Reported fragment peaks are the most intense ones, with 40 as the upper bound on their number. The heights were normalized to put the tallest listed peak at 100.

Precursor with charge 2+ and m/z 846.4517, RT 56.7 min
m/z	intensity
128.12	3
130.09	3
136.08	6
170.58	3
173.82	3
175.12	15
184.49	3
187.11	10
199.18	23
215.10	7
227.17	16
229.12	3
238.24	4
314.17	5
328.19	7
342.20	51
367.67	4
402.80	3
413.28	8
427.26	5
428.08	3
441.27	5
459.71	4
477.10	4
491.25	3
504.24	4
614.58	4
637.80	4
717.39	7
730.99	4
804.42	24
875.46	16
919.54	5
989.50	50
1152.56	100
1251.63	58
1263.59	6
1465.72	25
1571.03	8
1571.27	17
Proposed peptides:
1) IIDVVYNASSNELVR	99%
Modified residues: none; Elemental formula: C74H122N20O25; Theoretical neutral mass: 1690.8890 Da; Bond coverage: 9 of 14; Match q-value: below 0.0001; From protein: 40S ribosomal protein S8 (A0A5K4FBY9); Protein positions: 21-35; Residues whose order the peaks leave open: S10-V14
Interpreted peaks: 136.08 (immonium Y) | 175.12 (y1) | 187.11 (int. DV-CO) | 199.18 (a2) | 215.10 (int. DV) | 227.17 (b2) | 229.12 (int. ID) | 314.17 (int. DVV) | 328.19 (int. IDV) | 342.20 (b3) | 413.28 (a4) | 427.26 (int. IDVV) | 441.27 (b4) | 717.39 (y6) | 804.42 (y7) | 875.46 (y8) | 989.50 (y9) | 1152.56 (y10) | 1251.63 (y11) | 1465.72 (y13)

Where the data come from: Sample species: Schistosoma mansoni. Sample conditions: material: esophageal fragment of adult worm; time: adult, 45 days after mouse infection. Protease for the digest: trypsin. Spectra from Q Exactive HF.